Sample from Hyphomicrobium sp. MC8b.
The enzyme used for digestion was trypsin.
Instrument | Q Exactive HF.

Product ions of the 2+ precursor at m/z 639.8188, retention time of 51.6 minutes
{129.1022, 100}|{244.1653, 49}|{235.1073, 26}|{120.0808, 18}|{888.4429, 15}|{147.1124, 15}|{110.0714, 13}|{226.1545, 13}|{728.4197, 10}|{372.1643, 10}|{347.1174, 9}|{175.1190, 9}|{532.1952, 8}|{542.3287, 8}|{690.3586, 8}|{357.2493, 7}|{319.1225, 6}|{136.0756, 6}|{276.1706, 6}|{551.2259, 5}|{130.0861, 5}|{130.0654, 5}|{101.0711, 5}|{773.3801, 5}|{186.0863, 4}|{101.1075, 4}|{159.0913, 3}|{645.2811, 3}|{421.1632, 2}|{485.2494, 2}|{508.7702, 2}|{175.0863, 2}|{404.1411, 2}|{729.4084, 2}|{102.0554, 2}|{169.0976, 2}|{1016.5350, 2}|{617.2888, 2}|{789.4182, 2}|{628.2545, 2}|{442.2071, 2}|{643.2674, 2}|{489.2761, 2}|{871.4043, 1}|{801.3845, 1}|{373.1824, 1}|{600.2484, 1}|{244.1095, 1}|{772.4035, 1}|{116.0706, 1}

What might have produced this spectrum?
DFKC[Carbamidomethyl]WGQLPK (99%)

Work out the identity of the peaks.
- y1-H2O, 129.1022
- y2, 244.1653
- a2, 235.1073
- imm F, 120.0808
- y7, 888.4429
- y1, 147.1124
- y2-H2O, 226.1545
- int WGQ, 372.1643
- int C[Carbamidomethyl]W, 347.1174
- int C[Carbamidomethyl]WGQ, 532.1952
- y5, 542.3287
- y3, 357.2493
- int C[Carbamidomethyl]W-CO, 319.1225
- int FK, 276.1706
- b4, 551.2259
- y1-NH3, 130.0861
- imm Q, 101.0711
- int GQ, 186.0863
- imm K, 101.1075
- imm W, 159.0913
- int WGQL, 485.2494
- y8++, 508.7702
- int C[Carbamidomethyl]WG, 404.1411
- y8, 1016.5350
- y7-NH3, 871.4043
- b3-H2O, 373.1824
- int WG, 244.1095

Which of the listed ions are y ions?
y1, y2, y3, y5, y7 and y8.